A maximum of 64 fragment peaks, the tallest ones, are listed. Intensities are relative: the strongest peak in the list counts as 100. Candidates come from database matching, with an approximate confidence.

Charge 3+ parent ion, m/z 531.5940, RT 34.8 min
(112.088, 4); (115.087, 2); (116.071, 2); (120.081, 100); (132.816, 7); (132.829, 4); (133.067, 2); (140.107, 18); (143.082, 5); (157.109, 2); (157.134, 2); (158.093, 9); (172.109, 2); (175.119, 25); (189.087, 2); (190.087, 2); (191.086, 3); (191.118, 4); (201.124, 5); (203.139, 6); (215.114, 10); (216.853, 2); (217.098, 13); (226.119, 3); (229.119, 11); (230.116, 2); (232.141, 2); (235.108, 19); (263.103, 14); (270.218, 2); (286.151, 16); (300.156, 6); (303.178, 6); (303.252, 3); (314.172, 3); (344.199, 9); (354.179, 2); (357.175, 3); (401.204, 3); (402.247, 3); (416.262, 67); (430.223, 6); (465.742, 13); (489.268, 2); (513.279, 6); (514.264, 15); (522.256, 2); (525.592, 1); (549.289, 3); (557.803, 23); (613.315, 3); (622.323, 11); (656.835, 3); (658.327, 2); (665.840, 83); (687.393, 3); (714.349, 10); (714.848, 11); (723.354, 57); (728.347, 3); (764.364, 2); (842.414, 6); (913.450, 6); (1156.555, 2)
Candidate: FDSEK(+56.03)AGDREVQR (fairly high)
Elemental formula: C66H105N21O25; Precursor mass error: +0.7 ppm; Backbone bonds with an ion: 10 of 12; Protein: 26S proteasome regulatory subunit 6A (PSMC3, P17980); Position in protein: 296-308; Taxon: Homo sapiens; Stretches of unproven order: G7-D8, R9-E10
Identified fragments:
(112.088, 4) imm(R-NH3); (115.087, 2) unassigned; (116.071, 2) unassigned; (120.081, 100) imm(F); (132.816, 7) unassigned; (132.829, 4) unassigned; (133.067, 2) unassigned; (140.107, 18) unassigned; (143.082, 5) unassigned; (157.109, 2) y1-H2O; (157.134, 2) unassigned; (158.093, 9) y1-NH3; (172.109, 2) unassigned; (175.119, 25) y1; (189.087, 2) unassigned; (190.087, 2) unassigned; (191.086, 3) unassigned; (191.118, 4) unassigned; (201.124, 5) EV-CO internal; (203.139, 6) unassigned; (215.114, 10) unassigned; (216.853, 2) unassigned; (217.098, 13) unassigned; (226.119, 3) unassigned; (229.119, 11) EV internal; (230.116, 2) unassigned; (232.141, 2) unassigned; (235.108, 19) a2; (263.103, 14) b2; (270.218, 2) unassigned; (286.151, 16) y2-NH3; (300.156, 6) unassigned; (303.178, 6) y2; (303.252, 3) unassigned; (314.172, 3) EK(+56.03) internal; (344.199, 9) y5++; (354.179, 2) unassigned; (357.175, 3) EVQ internal; (401.204, 3) SEK(+56.03) internal; (402.247, 3) y3; (416.262, 67) unassigned; (430.223, 6) y7++; (465.742, 13) y8++; (489.268, 2) unassigned; (513.279, 6) y4-H2O; (514.264, 15) y4-NH3; (522.256, 2) unassigned; (525.592, 1) parent-H2O+++; (549.289, 3) y9-NH3++; (557.803, 23) y9++; (613.315, 3) y10-H2O++; (622.323, 11) y10++; (656.835, 3) y11-H2O++; (658.327, 2) unassigned; (665.840, 83) y11++; (687.393, 3) y5; (714.349, 10) y12-H2O++; (714.848, 11) y12-H2O++ iso1; (723.354, 57) y12++; (728.347, 3) unassigned; (764.364, 2) unassigned; (842.414, 6) y7-NH3; (913.450, 6) y8-NH3; (1156.555, 2) unassigned

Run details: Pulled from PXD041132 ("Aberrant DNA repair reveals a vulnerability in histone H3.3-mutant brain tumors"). Sample origin: Homo sapiens. Sample details: strain: U2OS; material: cells (histone gel bands from total extract). Digestion of the proteins employed trypsin. These are HCD spectra acquired on Q Exactive HF.